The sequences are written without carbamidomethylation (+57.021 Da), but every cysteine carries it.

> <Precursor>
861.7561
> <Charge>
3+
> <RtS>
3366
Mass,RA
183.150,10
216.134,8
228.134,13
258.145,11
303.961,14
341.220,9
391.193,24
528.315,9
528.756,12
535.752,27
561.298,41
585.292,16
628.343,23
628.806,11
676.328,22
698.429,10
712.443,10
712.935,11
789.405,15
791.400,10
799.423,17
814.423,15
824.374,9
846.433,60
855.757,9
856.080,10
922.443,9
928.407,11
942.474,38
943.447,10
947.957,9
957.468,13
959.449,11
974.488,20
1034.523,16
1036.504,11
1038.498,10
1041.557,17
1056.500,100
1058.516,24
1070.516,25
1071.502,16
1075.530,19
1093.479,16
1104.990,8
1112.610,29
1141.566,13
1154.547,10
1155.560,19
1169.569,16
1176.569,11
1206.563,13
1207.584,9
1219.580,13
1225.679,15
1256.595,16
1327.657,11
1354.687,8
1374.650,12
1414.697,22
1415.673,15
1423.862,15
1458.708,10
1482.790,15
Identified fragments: no ion series assigned
Likeliest peptide: unidentified
Observed mass: 2582.246 Da

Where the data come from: The biological source of the sample is Mus musculus. The sample was digested using trypsin. The spectra come from Q Exactive HF, and fragmentation was by HCD.